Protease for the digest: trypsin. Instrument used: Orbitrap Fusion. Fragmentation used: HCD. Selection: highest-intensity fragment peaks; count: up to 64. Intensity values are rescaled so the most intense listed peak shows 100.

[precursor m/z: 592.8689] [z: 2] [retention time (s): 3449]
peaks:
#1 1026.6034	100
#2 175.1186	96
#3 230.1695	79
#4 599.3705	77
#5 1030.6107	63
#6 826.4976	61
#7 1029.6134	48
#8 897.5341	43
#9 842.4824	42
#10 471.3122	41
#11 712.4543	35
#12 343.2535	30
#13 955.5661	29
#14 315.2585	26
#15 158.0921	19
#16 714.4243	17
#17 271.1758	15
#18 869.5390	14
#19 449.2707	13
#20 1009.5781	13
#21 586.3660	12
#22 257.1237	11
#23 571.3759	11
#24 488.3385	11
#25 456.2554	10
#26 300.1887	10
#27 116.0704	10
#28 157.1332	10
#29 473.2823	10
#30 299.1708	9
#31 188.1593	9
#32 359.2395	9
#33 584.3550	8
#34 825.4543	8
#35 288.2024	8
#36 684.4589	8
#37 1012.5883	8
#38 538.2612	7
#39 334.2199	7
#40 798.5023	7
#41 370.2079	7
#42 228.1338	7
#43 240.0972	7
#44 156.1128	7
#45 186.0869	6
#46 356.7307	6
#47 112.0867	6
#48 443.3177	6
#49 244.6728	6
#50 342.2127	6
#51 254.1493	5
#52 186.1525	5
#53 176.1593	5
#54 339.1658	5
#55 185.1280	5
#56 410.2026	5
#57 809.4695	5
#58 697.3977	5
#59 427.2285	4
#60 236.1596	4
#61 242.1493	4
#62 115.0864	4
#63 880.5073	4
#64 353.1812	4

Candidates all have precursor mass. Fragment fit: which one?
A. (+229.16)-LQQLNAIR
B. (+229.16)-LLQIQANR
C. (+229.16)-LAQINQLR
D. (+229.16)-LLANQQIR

Candidate A. b and y ion matches: 13 for A, 3 for B, 5 for C and 5 for D.

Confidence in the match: confident
What each peak is:
ion	m/z
y1	175.12
intact tag	230.17
b3	599.37
b5	826.50
b6	897.53
y7	842.48
b2	471.31
b4	712.45
b1	343.25
a1	315.26
y1-NH3	158.09
y6	714.42
y2-NH3	271.18
a6	869.54
y5	586.37
int QQ	257.12
a3	571.38
y4-NH3	456.26
int AI-CO	157.13
y4	473.28
int LNA	299.17
y3	359.24
precursor-NH3++	584.36
y7-NH3	825.45
y2	288.20
a4	684.46
a5	798.50
int QQL	370.21
int LN	228.13
int NA	186.09
Imm-R-NH3	112.09
a2	443.32
y3-NH3	342.21
int AI	185.13
b5-NH3	809.47
y6-NH3	697.40
int QLNA	427.23
int QL	242.15
b6-NH3	880.51